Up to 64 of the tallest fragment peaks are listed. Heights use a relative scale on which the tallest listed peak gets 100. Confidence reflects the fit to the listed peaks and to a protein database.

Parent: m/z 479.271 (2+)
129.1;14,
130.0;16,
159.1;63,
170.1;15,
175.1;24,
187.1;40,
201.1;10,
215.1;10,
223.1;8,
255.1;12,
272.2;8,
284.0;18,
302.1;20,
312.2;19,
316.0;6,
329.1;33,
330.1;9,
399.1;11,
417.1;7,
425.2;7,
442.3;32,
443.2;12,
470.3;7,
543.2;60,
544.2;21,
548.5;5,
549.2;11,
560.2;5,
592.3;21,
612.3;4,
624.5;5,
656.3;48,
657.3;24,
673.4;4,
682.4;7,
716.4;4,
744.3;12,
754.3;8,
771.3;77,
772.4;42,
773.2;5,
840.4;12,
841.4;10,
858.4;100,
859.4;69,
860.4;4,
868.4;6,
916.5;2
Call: VSDLTLGPR
Certainty: 0.99
Modified residues: none
Calculated mass: 956.5291 Da
Cleavages seen: 8 of 8
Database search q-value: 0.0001
Protein match: Zona pellucida sperm-binding protein 3 (LOC108703555, A0A8J0U2G9)
Residues: 98-106
Taxon: Xenopus laevis
Measured neutral mass: 956.527 Da
Order not fixed by the main ion series: none
Annotated peaks:
159.1,a2
175.1,y1
187.1,b2
255.1,y2-NH3
272.2,y2
284.0,b3-H2O
302.1,b3
312.2,y3-NH3
329.1,y3
425.2,y4-NH3
442.3,y4
443.2,y4+i
470.3,p-H2O²⁺
543.2,y5
544.2,y5+i
612.3,b6-NH3
656.3,y6
657.3,y6+i
754.3,y7-NH3
771.3,y7
772.4,y7+i
840.4,y8-H2O
858.4,y8
859.4,y8+i

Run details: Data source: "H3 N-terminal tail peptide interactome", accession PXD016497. Derived from Xenopus laevis. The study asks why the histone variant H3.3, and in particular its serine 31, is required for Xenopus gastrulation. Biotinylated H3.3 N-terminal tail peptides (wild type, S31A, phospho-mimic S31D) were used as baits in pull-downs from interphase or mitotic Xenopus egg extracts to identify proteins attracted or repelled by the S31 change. Experimental condition: material: egg extract; extract: biotinylated H3.3 N-terminal tail peptide pull-down, streptavidin beads. Protease for the digest: trypsin. Instrument: Orbitrap Fusion; fragmentation: HCD. Fragments were measured at unit resolution, so match them within 0.5 m/z.